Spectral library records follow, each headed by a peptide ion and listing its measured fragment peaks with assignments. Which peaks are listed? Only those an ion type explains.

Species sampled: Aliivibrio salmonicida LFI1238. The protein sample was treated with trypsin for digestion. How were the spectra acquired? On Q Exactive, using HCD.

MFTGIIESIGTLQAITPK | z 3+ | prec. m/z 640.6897
[147.113,36] "y1"
[226.155,20] "y2-H2O"
[240.134,11] "internal SIG-H2O"
[244.165,100] "y2"
[251.121,77] "a2"
[254.150,20] "internal TGI-H2O"
[258.145,8] "internal SIG"
[272.160,24] "internal TGI"
[279.116,20] "b2"
[312.155,37] "internal IES-H2O"
[313.187,14] "internal LQA"
[330.165,14] "internal IES"
[345.213,96] "y3"
[380.163,10] "b3"
[387.186,20] "internal ESIG"
[414.235,8] "internal TLQA"
[419.173,12] "b4-H2O"
[419.229,11] "internal FTGI"
[458.298,11] "y4"
[522.273,19] "a5"
[529.334,32] "y5"
[532.258,11] "b5-H2O"
[550.270,25] "b5"
[657.392,39] "y6"
[770.480,14] "y7"
[861.416,14] "b8-H2O"
[871.520,13] "y8"
[910.534,24] "y9-H2O"
[928.545,67] "y9"
[1110.653,12] "y11-H2O"
How sure: very high, 99%

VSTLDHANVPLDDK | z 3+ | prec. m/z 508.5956
[110.072,92] "immonium H"
[129.102,81] "y1-H2O"
[130.086,60] "y1-NH3"
[147.113,82] "y1"
[159.113,63] "a2"
[169.097,7] "b2-H2O"
[183.149,13] "internal PL-CO"
[187.108,32] "b2"
[187.144,23] "internal TL-CO"
[189.087,8] "y3²⁺"
[209.103,15] "internal HA"
[211.144,8] "internal PL"
[215.139,11] "internal TL"
[225.098,8] "internal DH-CO"
[244.129,9] "y2-H2O"
[245.113,4] "y2-NH3"
[253.093,15] "internal DH"
[262.140,100] "y2"
[270.146,7] "b3-H2O"
[294.155,8] "y5²⁺"
[324.130,11] "internal DHA"
[326.171,26] "internal PLD"
[359.157,4] "y3-H2O"
[366.176,4] "internal LDH"
[377.166,36] "y3"
[422.214,6] "internal HANV"
[441.198,20] "internal PLDD"
[490.251,10] "y4"
[504.760,22] "y9²⁺"
[562.272,10] "y10²⁺"
[587.304,84] "y5"
[618.815,4] "y11²⁺"
[669.337,14] "y12²⁺"
[703.848,4] "y13-H2O²⁺"
[712.853,33] "y13²⁺"
[800.412,13] "y7"
[810.409,9] "a8"
[820.391,4] "b8-H2O"
[838.404,25] "b8"
[871.452,22] "y8"
[1123.533,4] "y10"
How sure: very high, 99%

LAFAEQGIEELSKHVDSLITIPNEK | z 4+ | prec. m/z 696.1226
[258.145,6] "y2-H2O"
[276.155,6] "y2"
[290.150,4] "internal AFA"
[297.119,3] "internal EQG-H2O"
[315.129,2] "internal EQG"
[329.146,3] "internal AEQ"
[332.197,6] "b3"
[341.145,13] "internal PNE"
[348.155,6] "internal FAE"
[352.163,3] "internal HVD"
[373.171,4] "y3-NH3"
[386.165,2] "internal AEQG"
[390.198,6] "y3"
[403.233,2] "b4"
[419.193,2] "internal AFAE"
[469.241,5] "y4-H2O"
[470.223,7] "y4-NH3"
[476.215,2] "internal FAEQ"
[487.251,100] "y4"
[600.336,10] "y5"
[683.377,3] "y12²⁺"
[701.383,22] "y6"
[717.356,2] "b7"
[814.466,10] "y7"
[866.450,3] "y23³⁺"
[884.446,2] "b16²⁺"
[968.015,2] "y17-NH3²⁺"
[976.521,5] "y17²⁺"
[1014.586,4] "y9"
[1061.575,6] "y19²⁺"
[1117.091,2] "y20-NH3²⁺"
[1129.609,6] "y10"
[1228.681,3] "y11"
[1365.741,4] "y12"
How sure: very high, 99%

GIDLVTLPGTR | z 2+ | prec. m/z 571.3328
[86.097,75] "immonium L/I"
[88.040,7] "immonium D"
[112.087,2] "immonium R-NH3"
[143.118,94] "a2"
[155.081,1] "internal PG"
[158.092,4] "y1-NH3"
[171.113,53] "b2"
[175.119,20] "y1"
[183.113,1] "internal VT-H2O"
[185.165,10] "internal LV-CO"
[187.144,2] "internal TL-CO"
[201.123,32] "internal VT"
[213.160,6] "internal LV"
[215.139,3] "internal TL"
[229.118,26] "internal ID"
[238.118,2] "internal PGT-H2O"
[256.130,4] "internal PGT"
[286.139,99] "b3"
[296.196,3] "internal LVT-H2O"
[314.207,1] "internal LVT"
[328.186,6] "internal DLV"
[371.228,18] "a4"
[399.223,16] "b4"
[413.214,25] "y4-NH3"
[429.232,1] "internal DLVT"
[430.240,60] "y4"
[470.297,4] "a5"
[498.292,3] "b5"
[525.314,1] "y5-H2O"
[526.297,2] "y5-NH3"
[543.324,23] "y5"
[644.372,100] "y6"
[725.428,3] "y7-H2O"
[743.440,45] "y7"
[856.524,7] "y8"
[971.550,8] "y9"
How sure: very high, 99%

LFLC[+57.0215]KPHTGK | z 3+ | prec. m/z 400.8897
[84.081,31] "immonium K-NH3"
[86.097,100] "immonium L/I"
[110.072,7] "immonium H"
[120.081,55] "immonium F"
[129.102,44] "y1-H2O"
[130.086,14] "y1-NH3"
[133.043,4] "immonium C(cam)"
[147.113,16] "y1"
[204.134,2] "y2"
[233.165,34] "a2"
[235.118,9] "internal PH"
[261.159,9] "b2"
[274.122,2] "internal LC[+57.0215]"
[289.132,4] "internal C[+57.0215]K"
[305.182,7] "y3"
[374.241,2] "b3"
[405.207,2] "y7-H2O²⁺"
[414.213,13] "y7²⁺"
[442.240,4] "y4"
[470.756,11] "y8²⁺"
[521.284,5] "y5-H2O"
[539.293,10] "y5"
[544.290,1] "y9²⁺"
[667.391,7] "y6"
[827.417,2] "y7"
How sure: very high, 99%